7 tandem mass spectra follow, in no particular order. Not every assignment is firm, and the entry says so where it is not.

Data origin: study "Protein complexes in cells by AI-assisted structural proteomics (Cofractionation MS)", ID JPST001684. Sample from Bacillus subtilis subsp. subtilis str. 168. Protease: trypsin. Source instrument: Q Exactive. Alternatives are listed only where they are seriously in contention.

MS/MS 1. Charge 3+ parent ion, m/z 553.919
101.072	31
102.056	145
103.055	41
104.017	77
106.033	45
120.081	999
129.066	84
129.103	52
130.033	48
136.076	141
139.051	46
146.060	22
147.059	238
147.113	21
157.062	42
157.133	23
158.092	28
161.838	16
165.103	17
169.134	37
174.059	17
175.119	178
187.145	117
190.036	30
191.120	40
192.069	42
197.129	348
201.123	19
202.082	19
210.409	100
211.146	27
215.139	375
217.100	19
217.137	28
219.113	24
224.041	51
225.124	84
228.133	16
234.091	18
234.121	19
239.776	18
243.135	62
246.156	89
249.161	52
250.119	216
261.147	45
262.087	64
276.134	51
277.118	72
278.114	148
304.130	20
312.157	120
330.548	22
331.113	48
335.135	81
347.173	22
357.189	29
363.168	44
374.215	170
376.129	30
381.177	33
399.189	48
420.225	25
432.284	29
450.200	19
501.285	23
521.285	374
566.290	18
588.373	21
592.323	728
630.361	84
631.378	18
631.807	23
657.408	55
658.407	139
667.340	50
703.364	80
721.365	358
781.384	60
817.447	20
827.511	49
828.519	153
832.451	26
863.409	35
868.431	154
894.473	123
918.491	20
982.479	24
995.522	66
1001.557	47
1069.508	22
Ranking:
1) EISSC[+71.0371]SNFEAFQAR (high, 90%)
Peak assignments:
y1	175.119
y2	246.156
y3	374.215
y4	521.285
y4^2	261.147
y5	592.323
y6	721.365
y7	868.431
y8	982.479
y9	1069.508
b2	243.135
y1-NH3	158.092
y3-NH3	357.189
b2-H2O	225.124
b3-H2O	312.157
b4-H2O	399.189
a1	102.056
a2	215.139
int AF-CO	191.120
int IS	201.123
int SN	202.082
int AF	219.113
int SC[+71.0371]-CO	234.091
int SC[+71.0371]	262.087
int FQ	276.134
int FE	277.118
int AFQ	347.173
int C[+71.0371]SN	376.129
imm Q	101.072
imm F	120.081

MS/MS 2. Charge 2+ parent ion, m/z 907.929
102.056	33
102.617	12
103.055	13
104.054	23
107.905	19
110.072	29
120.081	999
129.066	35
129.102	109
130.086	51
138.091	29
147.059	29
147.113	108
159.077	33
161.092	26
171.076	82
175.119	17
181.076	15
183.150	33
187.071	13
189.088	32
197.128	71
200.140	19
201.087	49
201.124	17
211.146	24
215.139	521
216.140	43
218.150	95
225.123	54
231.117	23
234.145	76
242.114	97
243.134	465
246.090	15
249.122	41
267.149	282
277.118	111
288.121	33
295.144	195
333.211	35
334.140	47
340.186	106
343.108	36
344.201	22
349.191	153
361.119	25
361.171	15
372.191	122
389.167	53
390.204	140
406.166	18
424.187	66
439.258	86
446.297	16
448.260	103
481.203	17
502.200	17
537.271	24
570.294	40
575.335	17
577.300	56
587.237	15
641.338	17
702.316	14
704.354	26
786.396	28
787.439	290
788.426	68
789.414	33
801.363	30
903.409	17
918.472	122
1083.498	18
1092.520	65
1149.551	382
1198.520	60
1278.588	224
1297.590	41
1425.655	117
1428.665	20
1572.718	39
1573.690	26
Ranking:
1) EIFFEGC[+71.0371]MPIEVMAK (high, 90%)
Peak assignments:
y1	147.113
y2	218.150
y3	349.191
y4	448.260
y5	577.300
y7	787.439
y8	918.472
y9	1092.520
y10	1149.551
y11	1278.588
y12	1425.655
y13	1572.718
b2	243.134
b3	390.204
b4	537.271
y1-H2O	129.102
y1-NH3	130.086
y2-H2O	200.140
y2-NH3	201.124
b2-H2O	225.123
b3-H2O	372.191
a1	102.056
a2	215.139
int EG-CO	159.077
int PI-CO	183.150
int EG	187.071
int PI	211.146
int VM	231.117
int FE-CO	249.122
int FF-CO	267.149
int FE	277.118
int FF	295.144
int FEG	334.140
int PIE	340.186
int EGC[+71.0371]-H2O	343.108
int EGC[+71.0371]	361.119
int FFE	424.187
int PIEV	439.258
int PIEVM	570.294
imm M	104.054
imm F	120.081

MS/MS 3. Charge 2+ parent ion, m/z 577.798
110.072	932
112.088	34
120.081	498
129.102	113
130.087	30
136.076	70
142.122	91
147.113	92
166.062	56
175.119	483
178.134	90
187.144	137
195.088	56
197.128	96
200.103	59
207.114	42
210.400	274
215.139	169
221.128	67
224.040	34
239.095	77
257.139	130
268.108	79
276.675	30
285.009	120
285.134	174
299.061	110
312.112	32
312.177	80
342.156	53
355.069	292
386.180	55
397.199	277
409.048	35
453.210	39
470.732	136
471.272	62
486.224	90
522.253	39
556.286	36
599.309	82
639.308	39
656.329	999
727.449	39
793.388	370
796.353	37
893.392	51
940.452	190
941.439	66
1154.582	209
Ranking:
1) LTFHGIC[+71.0371]HR (high, 90%)
Peak assignments:
y1	175.119
y2	312.177
y3	486.224
y4	599.309
y5	656.329
y6	793.388
y6^2	397.199
y7	940.452
y7^2	470.732
b2	215.139
b5	556.286
y5-NH3	639.308
b2-H2O	197.128
a2	187.144
precursor	1154.582
int HG	195.088
int FH-CO	257.139
int FH	285.134
int C[+71.0371]H	312.112
int FHG	342.156
int TFH	386.180
imm H	110.072
imm R-NH3	112.088
imm F	120.081

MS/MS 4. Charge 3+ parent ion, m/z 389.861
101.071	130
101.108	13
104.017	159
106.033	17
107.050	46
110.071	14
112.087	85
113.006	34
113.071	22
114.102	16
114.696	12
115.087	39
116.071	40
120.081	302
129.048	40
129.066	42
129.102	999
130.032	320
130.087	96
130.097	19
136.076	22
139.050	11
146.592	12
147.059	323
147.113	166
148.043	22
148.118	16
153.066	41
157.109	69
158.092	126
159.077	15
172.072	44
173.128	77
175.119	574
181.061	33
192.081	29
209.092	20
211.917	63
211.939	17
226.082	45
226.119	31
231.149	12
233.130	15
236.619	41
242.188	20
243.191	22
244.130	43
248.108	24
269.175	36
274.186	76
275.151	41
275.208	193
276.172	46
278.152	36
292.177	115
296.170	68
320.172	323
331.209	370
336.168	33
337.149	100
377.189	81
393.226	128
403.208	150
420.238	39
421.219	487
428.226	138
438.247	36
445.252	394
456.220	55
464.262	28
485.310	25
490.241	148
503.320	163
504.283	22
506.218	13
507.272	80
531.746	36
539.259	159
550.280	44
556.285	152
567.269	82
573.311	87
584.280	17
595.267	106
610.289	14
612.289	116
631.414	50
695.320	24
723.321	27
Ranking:
1) RYTC[+71.0371]QNGVR (high, 90%)
Peak assignments:
y1	175.119
y2	274.186
y3	331.209
y4	445.252
y5	573.311
b2	320.172
b3	421.219
b4	595.267
b5	723.321
y1-H2O	157.109
y1-NH3	158.092
y4-NH3	428.226
y5-NH3	556.285
b3-H2O	403.208
a2	292.177
a3	393.226
a4	567.269
imm Q	101.071
imm R-NH3	112.087
imm Y	136.076

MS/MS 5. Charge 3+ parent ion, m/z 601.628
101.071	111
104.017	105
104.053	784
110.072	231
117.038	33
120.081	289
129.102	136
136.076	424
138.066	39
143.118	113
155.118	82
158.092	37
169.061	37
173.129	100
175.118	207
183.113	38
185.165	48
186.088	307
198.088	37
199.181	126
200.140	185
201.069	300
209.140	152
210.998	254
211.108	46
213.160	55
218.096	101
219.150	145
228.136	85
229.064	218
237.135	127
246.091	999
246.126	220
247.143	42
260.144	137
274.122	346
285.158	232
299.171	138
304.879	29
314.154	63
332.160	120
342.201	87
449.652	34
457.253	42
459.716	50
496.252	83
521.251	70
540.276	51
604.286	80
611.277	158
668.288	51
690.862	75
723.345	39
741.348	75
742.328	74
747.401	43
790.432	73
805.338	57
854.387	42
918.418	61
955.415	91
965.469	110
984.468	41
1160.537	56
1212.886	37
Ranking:
1) MNIGQVLELHM(+15.99)GM(+15.99)AAR (high, 90%)
Peak assignments:
y1	175.118
y5	521.251
y6	668.288
y7	805.338
y8	918.418
y8^2	459.716
y10	1160.537
b2	246.091
y1-NH3	158.092
y5-CH4SO	457.253
y6-CH4SO	604.286
y7-CH4SO	741.348
b2-NH3	229.064
a2	218.096
int IGQ	299.171
int VLE	342.201
imm Q	101.071
imm M	104.053
imm H	110.072

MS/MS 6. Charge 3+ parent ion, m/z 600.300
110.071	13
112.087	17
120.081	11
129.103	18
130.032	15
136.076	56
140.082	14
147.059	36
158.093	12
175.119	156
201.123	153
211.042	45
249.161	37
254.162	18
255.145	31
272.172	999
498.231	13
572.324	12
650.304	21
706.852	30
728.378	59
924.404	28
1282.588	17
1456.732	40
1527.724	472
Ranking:
1) DIC[+71.0371]EQLTRPERDPR (low, 60%)
Peak assignments:
y1	175.119
y2	272.172
b11^2	706.852
b12	1527.724
y1-NH3	158.093
y2-H2O	254.162
y2-NH3	255.145
a2	201.123
int PERD	498.231
imm R-NH3	112.087

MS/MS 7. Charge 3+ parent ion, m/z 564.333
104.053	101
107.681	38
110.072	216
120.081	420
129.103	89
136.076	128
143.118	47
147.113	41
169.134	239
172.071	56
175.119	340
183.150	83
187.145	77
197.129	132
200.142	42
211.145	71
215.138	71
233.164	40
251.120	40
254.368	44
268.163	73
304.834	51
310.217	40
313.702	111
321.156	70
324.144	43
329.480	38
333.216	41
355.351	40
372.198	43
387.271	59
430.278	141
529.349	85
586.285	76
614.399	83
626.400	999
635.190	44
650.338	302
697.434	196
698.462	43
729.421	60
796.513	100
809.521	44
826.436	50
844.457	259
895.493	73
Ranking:
1) LTNGEAPIVVAPVAAIR (very high, 99%)
Peak assignments:
y1	175.119
y4	430.278
y5	529.349
y6	626.400
y6^2	313.702
y7	697.434
y8	796.513
b2	215.138
b6	586.285
b9	895.493
b2-H2O	197.129
a2	187.145
int NG	172.071
int PI-CO	183.150
int PI	211.145